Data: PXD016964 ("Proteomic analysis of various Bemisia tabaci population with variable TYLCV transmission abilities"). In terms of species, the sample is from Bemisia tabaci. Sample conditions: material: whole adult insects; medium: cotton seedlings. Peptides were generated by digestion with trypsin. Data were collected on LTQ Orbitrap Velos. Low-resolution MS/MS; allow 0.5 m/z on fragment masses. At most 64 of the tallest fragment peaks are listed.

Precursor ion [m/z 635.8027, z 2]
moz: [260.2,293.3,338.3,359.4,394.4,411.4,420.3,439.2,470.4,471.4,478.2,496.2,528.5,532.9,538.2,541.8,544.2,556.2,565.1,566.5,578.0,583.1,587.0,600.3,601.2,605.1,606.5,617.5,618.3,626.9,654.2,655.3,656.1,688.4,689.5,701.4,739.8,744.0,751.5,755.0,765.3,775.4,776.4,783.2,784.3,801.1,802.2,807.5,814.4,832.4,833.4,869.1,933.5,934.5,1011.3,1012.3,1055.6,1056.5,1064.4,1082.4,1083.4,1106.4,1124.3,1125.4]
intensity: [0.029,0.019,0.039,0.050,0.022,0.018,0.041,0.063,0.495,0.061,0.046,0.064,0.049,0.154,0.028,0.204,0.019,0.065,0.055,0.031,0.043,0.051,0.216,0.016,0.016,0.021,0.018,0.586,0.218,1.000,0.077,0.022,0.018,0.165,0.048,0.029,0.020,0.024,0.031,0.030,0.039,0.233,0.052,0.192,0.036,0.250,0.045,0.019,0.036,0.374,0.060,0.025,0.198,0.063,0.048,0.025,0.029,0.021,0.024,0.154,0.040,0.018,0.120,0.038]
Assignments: [(260.2, "y2"), (439.2, "b4"), (470.4, "y4"), (471.4, "y4 isotope"), (478.2, "b5-H2O"), (496.2, "b5"), (532.9, "y10-H2O++"), (541.8, "y10++"), (565.1, "b6-H2O"), (583.1, "b6"), (617.5, "y5"), (618.3, "y5 isotope"), (626.9, "prec-H2O++"), (654.2, "b7"), (655.3, "b7 isotope"), (688.4, "y6"), (689.5, "y6 isotope"), (775.4, "y7"), (776.4, "y7 isotope"), (783.2, "b8-H2O"), (784.3, "b8-H2O isotope"), (801.1, "b8"), (802.2, "b8 isotope"), (814.4, "y8-H2O"), (832.4, "y8"), (833.4, "y8 isotope"), (933.5, "y9"), (934.5, "y9 isotope"), (1011.3, "b10"), (1012.3, "b10 isotope"), (1064.4, "y10-H2O"), (1082.4, "y10"), (1083.4, "y10 isotope"), (1124.3, "b11"), (1125.4, "b11 isotope")]
Suggested sequence: GMC(+45.99)TGSAFPILK [99%]
PTMs: methylthio (MMTS) blocking on C3
Error: -0.9 ppm
Bonds covered: 9 of 11